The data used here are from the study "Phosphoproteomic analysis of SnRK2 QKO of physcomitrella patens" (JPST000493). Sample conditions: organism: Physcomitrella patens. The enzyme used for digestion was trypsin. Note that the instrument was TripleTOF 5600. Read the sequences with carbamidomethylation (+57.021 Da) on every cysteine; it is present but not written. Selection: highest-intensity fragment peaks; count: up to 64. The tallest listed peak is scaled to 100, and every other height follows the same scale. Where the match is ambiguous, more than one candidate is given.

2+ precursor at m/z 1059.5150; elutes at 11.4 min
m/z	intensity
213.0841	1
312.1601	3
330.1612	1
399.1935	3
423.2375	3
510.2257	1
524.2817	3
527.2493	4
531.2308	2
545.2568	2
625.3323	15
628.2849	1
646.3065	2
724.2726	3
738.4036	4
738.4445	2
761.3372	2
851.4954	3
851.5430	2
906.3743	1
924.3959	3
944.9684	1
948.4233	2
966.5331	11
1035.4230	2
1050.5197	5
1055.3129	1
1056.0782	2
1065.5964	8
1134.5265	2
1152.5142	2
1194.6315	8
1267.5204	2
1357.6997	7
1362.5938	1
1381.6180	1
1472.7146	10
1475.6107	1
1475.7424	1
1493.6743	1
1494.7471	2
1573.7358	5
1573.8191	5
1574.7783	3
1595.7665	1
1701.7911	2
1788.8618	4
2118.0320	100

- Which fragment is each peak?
    423.2375 y3+
  524.2817 y4+
  625.3323 y5+
  738.4036 y6+
  851.4954 y7+
  966.5331 y8+
  1065.5964 y9+
  1194.6315 y10+
  1357.6997 y11+
  1472.7146 y12+
  1788.8618 y15+
  330.1612 b3+
  545.2568 b5+
  646.3065 b6+
  761.3372 b7+
  924.3959 b8+
  1152.5142 b10+
  1267.5204 b11+
  1493.6743 b13+
  213.0841 b2-H2O+
  312.1601 b3-H2O+
  399.1935 b4-H2O+
  527.2493 b5-H2O+
  628.2849 b6-H2O+
  906.3743 b8-H2O+
  1035.4230 b9-H2O+
  1362.5938 b12-H2O+
  1050.5197 precursor-H2O++
  2118.0320 precursor+

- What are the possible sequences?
  ETVSQTDYEVDLITTFTR, 0.99

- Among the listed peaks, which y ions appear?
  y3, y4, y5, y6, y7, y8, y9, y10, y11, y12 and y15.

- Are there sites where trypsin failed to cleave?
  No, none.